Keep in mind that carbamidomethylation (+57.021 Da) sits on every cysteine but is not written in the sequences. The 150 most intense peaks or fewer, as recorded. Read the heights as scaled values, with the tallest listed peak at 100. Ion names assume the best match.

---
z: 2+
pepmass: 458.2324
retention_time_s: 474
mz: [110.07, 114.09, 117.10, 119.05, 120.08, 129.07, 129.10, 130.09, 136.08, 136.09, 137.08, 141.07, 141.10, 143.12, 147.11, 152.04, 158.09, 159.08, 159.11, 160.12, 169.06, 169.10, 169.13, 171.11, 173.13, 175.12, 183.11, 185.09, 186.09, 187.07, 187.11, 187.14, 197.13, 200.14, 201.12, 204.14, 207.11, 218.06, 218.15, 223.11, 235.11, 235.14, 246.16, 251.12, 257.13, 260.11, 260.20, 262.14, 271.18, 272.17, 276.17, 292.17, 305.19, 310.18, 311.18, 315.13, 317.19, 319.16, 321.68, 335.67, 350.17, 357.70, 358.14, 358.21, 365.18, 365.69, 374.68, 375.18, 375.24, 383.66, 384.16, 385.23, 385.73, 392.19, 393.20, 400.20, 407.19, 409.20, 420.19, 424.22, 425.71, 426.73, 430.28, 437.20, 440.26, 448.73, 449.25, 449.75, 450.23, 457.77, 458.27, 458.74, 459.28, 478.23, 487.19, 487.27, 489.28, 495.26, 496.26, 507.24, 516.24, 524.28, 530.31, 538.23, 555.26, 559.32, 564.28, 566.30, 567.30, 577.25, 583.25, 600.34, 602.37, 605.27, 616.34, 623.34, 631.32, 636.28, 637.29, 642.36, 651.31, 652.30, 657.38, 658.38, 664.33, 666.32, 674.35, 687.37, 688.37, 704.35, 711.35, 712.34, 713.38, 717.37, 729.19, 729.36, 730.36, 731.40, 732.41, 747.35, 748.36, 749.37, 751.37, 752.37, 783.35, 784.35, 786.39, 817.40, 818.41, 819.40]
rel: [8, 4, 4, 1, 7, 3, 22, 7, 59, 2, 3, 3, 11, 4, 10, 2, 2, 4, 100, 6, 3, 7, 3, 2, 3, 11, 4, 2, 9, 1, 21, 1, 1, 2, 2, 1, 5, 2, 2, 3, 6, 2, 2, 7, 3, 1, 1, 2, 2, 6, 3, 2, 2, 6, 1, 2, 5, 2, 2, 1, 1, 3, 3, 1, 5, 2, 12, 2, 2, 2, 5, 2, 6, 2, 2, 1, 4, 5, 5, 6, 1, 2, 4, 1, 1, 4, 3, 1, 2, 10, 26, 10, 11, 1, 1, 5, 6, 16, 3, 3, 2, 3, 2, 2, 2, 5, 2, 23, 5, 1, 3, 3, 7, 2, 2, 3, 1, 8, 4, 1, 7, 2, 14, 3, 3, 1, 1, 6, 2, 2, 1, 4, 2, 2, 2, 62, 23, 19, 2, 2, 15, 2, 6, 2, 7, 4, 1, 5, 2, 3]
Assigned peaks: 129.10 is y1-18, 130.09 is y1-17, 136.08 is imm(Y), 137.08 is imm(Y) isotope, 147.11 is y1, 158.09 is internal-AN-28, 159.11 is a2, 160.12 is a2 isotope, 169.10 is b2-18, 186.09 is internal-AN, 187.11 is b2, 207.11 is internal-YA-28, 235.11 is internal-YA, 257.13 is internal-AAN, 292.17 is y2-18, 310.18 is y2, 350.17 is b3, 365.18 is y6^2+, 365.69 is y6^2+ isotope, 407.19 is y3-17, 420.19 is internal-YAAN, 424.22 is y3, 478.23 is y4-17, 495.26 is y4, 496.26 is y4 isotope, 566.30 is y5, 567.30 is y5 isotope, 712.34 is y6-17, 729.36 is y6, 730.36 is y6 isotope
Candidate peptides:
* SVYAANYK, firm
Modifications: none
Error: +0.5 ppm
Backbone bonds with an ion: 6 of 7
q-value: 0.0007
Looks chimeric with: MFESDSAK (2+), giving 218.15 is y2, 305.19 is y3, 507.24 is y5, 636.28 is y6, 783.35 is y7

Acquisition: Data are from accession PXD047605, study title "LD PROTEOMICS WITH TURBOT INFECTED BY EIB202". The sample comes from Scophthalmus maximus. Protease: trypsin. Acquired on Q Exactive HF with HCD.